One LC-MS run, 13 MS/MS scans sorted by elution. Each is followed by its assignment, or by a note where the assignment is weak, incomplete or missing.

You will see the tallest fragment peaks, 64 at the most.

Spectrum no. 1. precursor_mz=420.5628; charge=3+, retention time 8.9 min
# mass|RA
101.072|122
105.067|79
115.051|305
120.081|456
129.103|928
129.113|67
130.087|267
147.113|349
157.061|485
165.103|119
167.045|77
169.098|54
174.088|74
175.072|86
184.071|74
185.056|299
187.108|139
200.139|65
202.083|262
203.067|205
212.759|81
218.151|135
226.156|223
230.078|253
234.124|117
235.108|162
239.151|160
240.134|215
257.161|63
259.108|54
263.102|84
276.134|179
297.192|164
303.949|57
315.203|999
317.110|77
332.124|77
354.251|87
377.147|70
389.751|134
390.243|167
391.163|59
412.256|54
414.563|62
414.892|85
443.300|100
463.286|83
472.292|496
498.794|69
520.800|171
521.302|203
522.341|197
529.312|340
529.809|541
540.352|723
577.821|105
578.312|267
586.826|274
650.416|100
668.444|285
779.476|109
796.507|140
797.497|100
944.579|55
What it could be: {"SNN[Deamidated]FQKPKPAK": "80%", "SN[Deamidated]NFQKPKPAK": "15%"}
The peaks do not settle the modification site.
Peak annotations (top candidate):
315.203	y3
129.103	y1-H2O
540.352	y5
529.809	y9++
472.292	y8++
120.081	F immonium
147.113	y1
185.056	b2-NH3
668.444	y6
586.826	y10++
130.087	y1-NH3
578.312	y10-NH3++
202.083	b2
230.078	int. NN[Deamidated]
226.156	int. KP
276.134	int. FQ
390.243	y7-NH3++
297.192	y3-H2O
235.108	int. N[Deamidated]F-CO
796.507	y7
218.151	y2
101.072	Q immonium
779.476	y7-NH3
443.300	y4
354.251	int. KPK
414.892	precursor-NH3+++
263.102	int. N[Deamidated]F
317.110	b3
174.088	a2
184.071	b2-H2O
377.147	int. NN[Deamidated]F
200.139	y2-H2O
257.161	int. QK
414.563	precursor-H2O+++
391.163	int. N[Deamidated]FQ
169.098	int. PA

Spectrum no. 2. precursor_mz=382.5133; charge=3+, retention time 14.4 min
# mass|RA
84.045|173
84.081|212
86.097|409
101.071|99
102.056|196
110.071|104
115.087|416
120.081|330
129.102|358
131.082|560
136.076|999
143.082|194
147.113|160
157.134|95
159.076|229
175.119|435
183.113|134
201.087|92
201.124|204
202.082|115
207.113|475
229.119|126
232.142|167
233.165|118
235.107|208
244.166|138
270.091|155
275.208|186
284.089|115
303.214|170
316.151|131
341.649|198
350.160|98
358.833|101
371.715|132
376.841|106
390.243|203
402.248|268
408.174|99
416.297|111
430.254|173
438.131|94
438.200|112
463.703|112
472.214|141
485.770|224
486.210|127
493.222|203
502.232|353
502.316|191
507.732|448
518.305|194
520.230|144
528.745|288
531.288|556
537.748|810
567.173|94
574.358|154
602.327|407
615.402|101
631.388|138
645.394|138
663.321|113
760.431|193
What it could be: {"AAQEEYIKR, carrying a calcium ion in place of two protons (+37.947 Da) at an undetermined site": "90%"}
Peak annotations:
136.076	Y immonium
537.748	y8++
175.119	y1
115.087	a2
86.097	L/I immonium
502.232	y7++
528.745	y8-H2O++
84.081	K-NH3 immonium
493.222	y7-H2O++
102.056	E immonium
143.082	b2
84.045	E-H2O immonium
303.214	y2
486.210	b8++
438.200	y6++
416.297	y3
376.841	precursor-NH3+++
358.833	y8+++
101.071	Q immonium
567.173	b5
438.131	b4

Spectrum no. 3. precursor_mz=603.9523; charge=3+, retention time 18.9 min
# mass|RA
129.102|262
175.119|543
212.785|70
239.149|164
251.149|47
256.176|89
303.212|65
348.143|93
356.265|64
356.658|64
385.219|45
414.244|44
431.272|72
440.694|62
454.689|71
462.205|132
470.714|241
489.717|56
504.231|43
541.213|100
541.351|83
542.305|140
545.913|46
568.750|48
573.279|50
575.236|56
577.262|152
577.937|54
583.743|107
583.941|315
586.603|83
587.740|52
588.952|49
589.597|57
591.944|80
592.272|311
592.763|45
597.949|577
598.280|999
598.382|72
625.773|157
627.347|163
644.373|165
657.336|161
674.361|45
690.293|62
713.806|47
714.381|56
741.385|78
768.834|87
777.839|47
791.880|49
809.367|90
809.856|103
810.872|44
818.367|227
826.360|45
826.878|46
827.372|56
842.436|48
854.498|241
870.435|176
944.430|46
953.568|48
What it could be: {"VRELENEVENEQKR + a calcium ion in place of two protons (+37.947 Da) (site open)": "90%"}
Source protein: Myosin-4 (Myh4, Q5SX39); Location: 1823-1836
Peak annotations:
598.280	precursor-NH3+++
597.949	precursor-H2O+++
175.119	y1
818.367	b13++
239.149	b2-NH3
627.347	b5
657.336	y5-NH3
625.773	b10++
542.305	y4-H2O
583.743	y9-NH3++
809.856	b13-NH3++
809.367	b13-H2O++
256.176	b2
768.834	y12-H2O++
741.385	b6
431.272	y3
454.689	b7++
303.212	y2
690.293	b11++
568.750	b9++
777.839	y12++
674.361	y5
385.219	b3
414.244	y3-NH3
504.231	b8++

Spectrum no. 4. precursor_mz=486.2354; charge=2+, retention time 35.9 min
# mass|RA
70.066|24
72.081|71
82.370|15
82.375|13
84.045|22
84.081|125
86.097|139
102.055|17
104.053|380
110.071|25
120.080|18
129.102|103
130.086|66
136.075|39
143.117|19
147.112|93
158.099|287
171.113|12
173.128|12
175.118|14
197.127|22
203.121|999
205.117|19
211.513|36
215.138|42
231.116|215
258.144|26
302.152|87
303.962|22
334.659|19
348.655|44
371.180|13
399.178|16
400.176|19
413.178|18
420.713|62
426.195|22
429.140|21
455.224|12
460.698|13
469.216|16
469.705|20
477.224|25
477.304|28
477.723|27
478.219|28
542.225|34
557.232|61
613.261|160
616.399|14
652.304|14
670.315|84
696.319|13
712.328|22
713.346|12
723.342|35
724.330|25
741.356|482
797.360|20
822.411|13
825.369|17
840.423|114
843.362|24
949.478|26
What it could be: {"MVALMQEK, carrying a sodium ion in place of a proton (+21.982 Da) at an undetermined site": "90%"}
Peak annotations:
203.121	a2
741.356	y6
104.053	M immonium
231.116	b2
86.097	L/I immonium
84.081	K-NH3 immonium
840.423	y7
129.102	y1-H2O
147.112	y1
302.152	b3
670.315	y5
72.081	V immonium
130.086	y1-NH3
420.713	y7++
557.232	y4
723.342	y6-H2O
477.723	precursor-NH3++
724.330	y6-NH3
426.195	y3
84.045	Q-NH3 immonium
143.117	int. VA-CO
652.304	y5-H2O
822.411	y7-H2O
371.180	y6++
171.113	int. VA

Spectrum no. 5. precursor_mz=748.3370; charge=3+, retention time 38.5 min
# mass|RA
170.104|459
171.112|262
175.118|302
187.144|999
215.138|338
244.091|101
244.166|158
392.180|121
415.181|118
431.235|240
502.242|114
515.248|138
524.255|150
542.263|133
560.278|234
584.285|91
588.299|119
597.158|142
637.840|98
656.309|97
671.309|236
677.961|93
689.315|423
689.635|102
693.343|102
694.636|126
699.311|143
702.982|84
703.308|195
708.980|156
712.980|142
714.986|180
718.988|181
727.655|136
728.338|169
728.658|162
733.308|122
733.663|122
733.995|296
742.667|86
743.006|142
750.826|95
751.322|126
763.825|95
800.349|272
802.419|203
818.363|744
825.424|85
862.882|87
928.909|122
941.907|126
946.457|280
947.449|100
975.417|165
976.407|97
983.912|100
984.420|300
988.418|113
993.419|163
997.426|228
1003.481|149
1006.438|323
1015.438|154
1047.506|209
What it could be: {"TLEDQLSEVKTKEEEQQR, carrying an iron(III) ion in place of three protons (+52.911 Da) at an undetermined site": "90%"}
Source protein: Myosin-4 (Myh4, Q5SX39); Location: 1255-1272
Peak annotations:
187.144	a2
818.363	y6
689.315	y5
215.138	b2
175.118	y1
946.457	y7
800.349	y6-H2O
431.235	y3
671.309	y5-H2O
560.278	y4
1047.506	y8
802.419	y13++
524.255	y8++
743.006	precursor-NH3+++ isotope
515.248	y8-H2O++
542.263	y4-H2O
588.299	y9++
244.091	int. DQ
637.840	y10++
742.667	precursor-NH3+++

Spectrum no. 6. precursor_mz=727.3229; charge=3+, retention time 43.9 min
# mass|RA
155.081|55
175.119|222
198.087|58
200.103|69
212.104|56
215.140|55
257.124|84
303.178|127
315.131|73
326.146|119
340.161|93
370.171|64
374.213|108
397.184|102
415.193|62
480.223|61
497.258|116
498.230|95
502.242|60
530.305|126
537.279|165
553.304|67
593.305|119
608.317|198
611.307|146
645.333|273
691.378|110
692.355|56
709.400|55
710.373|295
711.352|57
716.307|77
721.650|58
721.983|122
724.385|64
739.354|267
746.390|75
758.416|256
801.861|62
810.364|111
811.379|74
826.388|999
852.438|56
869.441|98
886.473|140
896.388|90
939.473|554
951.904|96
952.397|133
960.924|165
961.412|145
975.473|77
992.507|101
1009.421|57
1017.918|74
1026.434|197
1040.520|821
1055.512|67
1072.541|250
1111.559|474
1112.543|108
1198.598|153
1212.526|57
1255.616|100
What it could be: {"KMEGDLNEMEIQLNHANR and a calcium ion in place of two protons (+37.947 Da), position not fixed by the fragments": "90%"}
Peak annotations:
175.119	y1
1026.434	y17++
960.924	y16++
611.307	y5
952.397	y16-NH3++
721.983	precursor-NH3+++ isotope
497.258	y4
810.364	y13++
951.904	y16-H2O++
896.388	y15++
1017.918	y17-NH3++
724.385	y6
801.861	y13-NH3++
480.223	y4-NH3
721.650	precursor-NH3+++
852.438	y7

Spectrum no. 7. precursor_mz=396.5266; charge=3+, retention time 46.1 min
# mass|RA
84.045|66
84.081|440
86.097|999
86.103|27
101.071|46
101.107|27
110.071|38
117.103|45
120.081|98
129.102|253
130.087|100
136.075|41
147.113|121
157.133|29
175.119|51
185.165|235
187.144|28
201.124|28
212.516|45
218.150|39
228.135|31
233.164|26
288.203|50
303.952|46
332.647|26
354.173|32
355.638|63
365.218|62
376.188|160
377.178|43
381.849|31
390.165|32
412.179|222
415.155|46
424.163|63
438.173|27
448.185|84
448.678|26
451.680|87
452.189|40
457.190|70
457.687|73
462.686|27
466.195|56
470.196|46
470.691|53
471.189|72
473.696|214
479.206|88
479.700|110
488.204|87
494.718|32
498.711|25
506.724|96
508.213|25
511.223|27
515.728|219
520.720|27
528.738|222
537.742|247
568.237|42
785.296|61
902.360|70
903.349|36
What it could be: {"LVQEVTDFAK with a calcium ion in place of two protons (+37.947 Da) (unlocalised)": "90%"}
Source protein: Albumin (Alb, P07724); Location: 66-75
Peak annotations:
86.097	L/I immonium
84.081	K-NH3 immonium
129.102	y1-H2O
537.742	y9++
185.165	a2
528.738	y9-H2O++
147.113	y1
479.700	y8-NH3++
130.087	y1-NH3
120.081	F immonium
479.206	y8-H2O++
488.204	y8++
84.045	Q-NH3 immonium
365.218	y3
101.071	Q immonium
218.150	y2
228.135	int. VQ
201.124	y2-NH3
101.107	K immonium
508.213	b4

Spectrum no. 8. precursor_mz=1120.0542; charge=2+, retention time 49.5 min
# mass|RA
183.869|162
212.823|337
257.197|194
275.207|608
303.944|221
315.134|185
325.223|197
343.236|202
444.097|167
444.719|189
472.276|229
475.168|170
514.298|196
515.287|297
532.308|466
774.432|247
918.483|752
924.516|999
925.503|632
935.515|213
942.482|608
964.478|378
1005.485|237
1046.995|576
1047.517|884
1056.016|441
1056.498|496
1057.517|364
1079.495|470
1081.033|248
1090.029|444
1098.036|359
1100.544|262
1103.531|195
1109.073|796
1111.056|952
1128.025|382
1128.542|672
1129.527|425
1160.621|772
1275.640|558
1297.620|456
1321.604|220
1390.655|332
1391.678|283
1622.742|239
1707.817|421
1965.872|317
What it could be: {"VKLEQQVDDLEGSLEQEKK with an aluminium ion in place of three protons (+23.958 Da) (unlocalised)": "90%"}
Peak annotations:
1111.056	precursor-H2O++
1047.517	y9
1160.621	y10
918.483	y8
275.207	y2
1046.995	b18++
1275.640	y11
1079.495	b9
532.308	y4
1707.817	b15
964.478	b8
1390.655	y12
515.287	y4-NH3
774.432	y6
1321.604	b11
514.298	y4-H2O
257.197	y2-H2O

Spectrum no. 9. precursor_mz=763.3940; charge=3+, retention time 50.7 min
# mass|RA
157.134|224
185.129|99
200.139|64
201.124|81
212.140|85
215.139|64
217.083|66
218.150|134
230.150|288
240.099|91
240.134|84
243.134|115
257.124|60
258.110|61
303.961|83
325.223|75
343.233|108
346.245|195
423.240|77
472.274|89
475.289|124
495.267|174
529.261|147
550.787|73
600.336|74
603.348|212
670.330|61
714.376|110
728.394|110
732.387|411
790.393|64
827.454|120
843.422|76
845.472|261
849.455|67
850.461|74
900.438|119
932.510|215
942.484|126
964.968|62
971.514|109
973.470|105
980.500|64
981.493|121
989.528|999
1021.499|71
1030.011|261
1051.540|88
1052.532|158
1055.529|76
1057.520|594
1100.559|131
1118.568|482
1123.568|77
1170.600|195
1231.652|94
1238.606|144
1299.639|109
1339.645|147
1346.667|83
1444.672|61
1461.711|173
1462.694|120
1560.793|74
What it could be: unknown

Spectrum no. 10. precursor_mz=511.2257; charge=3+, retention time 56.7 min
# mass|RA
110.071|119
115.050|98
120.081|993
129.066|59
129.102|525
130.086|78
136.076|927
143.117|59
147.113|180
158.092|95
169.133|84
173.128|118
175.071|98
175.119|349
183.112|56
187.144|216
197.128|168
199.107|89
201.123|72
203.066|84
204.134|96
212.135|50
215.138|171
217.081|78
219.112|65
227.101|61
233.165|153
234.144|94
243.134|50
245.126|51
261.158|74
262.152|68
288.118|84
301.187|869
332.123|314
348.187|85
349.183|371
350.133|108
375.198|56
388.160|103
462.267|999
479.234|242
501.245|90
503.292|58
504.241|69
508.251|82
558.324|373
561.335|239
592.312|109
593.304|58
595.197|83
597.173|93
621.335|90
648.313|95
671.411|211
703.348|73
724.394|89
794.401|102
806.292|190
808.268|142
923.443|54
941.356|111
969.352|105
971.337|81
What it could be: {"GGDDLDPNYVLSSR with an aluminium ion in place of three protons (+23.958 Da); the site is not settled": "90%"}
Peak annotations:
462.267	y4
136.076	Y immonium
349.183	y3
175.119	y1
561.335	y5
808.268	b8
115.050	b2
158.092	y1-NH3
597.173	b6
724.394	y6
971.337	b9
262.152	y2
245.126	y2-NH3

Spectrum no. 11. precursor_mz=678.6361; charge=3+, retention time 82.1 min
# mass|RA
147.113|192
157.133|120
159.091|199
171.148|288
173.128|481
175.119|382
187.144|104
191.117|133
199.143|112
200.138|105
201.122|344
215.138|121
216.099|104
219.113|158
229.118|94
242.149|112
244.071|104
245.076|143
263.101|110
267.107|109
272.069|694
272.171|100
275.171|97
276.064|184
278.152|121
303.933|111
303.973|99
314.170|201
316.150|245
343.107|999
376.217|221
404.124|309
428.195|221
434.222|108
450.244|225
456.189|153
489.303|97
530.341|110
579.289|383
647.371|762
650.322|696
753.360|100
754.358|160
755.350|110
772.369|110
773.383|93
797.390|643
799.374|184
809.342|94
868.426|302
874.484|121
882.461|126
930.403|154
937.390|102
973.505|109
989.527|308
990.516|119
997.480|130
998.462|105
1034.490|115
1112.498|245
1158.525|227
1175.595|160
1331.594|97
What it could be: {"C[Pyro-carbamidomethyl]QAIC[Carbamidomethyl]DQWDNLGTLTQK": "75%"}
Peak annotations:
343.107	b3
647.371	y6
272.069	b2
404.124	int. C[Carbamidomethyl]DQ
989.527	y9
376.217	y3
428.195	a4
159.091	W immonium
147.113	y1
1175.595	y10
456.189	b4
244.071	a2
275.171	y2
489.303	y4

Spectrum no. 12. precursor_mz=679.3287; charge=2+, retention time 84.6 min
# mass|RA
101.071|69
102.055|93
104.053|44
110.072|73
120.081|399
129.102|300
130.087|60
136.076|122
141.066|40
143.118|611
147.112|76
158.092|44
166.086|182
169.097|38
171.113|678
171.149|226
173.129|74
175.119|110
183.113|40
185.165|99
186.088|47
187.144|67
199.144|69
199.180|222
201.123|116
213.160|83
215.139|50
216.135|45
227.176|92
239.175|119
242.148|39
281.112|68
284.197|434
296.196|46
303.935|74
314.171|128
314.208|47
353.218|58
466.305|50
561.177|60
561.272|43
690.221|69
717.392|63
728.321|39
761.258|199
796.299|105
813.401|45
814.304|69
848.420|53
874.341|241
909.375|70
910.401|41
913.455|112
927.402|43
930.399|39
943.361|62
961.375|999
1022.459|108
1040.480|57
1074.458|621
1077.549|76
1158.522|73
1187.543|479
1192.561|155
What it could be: {"AVLLSLAEEEDF plus a sodium ion in place of a proton (+21.982 Da), site not determined": "90%"}
Source protein: Phosphorylase b kinase gamma catalytic chain, skeletal muscle/heart isoform (Phkg1, P07934); Location: 377-388
Peak annotations:
961.375	y8
171.113	b2
1074.458	y9
143.118	a2
1187.543	y10
284.197	b3
120.081	F immonium
874.341	y7
199.180	int. LL-CO
761.258	y6
166.086	y1
1192.561	b11
314.171	int. LAE
201.123	int. LS
185.165	int. VL-CO
102.055	E immonium
227.176	int. LL
213.160	int. VL
1077.549	b10
173.129	int. LS-CO
690.221	y5
281.112	y2
943.361	y8-H2O
561.177	y4
466.305	b5-H2O
314.208	int. LLS
296.196	int. LLS-H2O
183.113	int. LS-H2O

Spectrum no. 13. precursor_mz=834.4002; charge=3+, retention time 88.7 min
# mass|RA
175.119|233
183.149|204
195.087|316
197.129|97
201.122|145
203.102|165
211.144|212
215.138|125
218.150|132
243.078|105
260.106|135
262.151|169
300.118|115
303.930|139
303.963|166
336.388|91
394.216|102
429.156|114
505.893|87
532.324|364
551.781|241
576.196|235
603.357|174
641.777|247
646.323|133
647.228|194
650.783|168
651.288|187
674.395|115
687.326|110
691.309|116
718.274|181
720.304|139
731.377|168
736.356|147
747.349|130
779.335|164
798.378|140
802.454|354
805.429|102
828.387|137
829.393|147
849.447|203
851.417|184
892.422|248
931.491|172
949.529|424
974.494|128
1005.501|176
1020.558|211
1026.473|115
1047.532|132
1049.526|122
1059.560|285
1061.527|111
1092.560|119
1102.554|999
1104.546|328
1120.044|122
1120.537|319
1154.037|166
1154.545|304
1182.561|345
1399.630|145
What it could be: {"HGWEELVYYTVPLIQEMESR plus a sodium ion in place of a proton (+21.982 Da), site not determined": "90%"}
Source protein: Protein NipSnap homolog 2 (Nipsnap2, O55126); Location: 251-270
Peak annotations:
1102.554	y9
1182.561	y19++
195.087	b2
892.422	y7
641.777	b10-H2O++
551.781	y9++
175.119	y1
651.288	b10++ isotope
1005.501	y8
262.151	y2
650.783	b10++
779.335	y6
1399.630	b11
828.387	precursor-H2O+++
691.309	b11-H2O++

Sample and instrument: The specimen is from Mus musculus. Proteins were digested with trypsin. Spectra were recorded on Q Exactive HF using HCD fragmentation.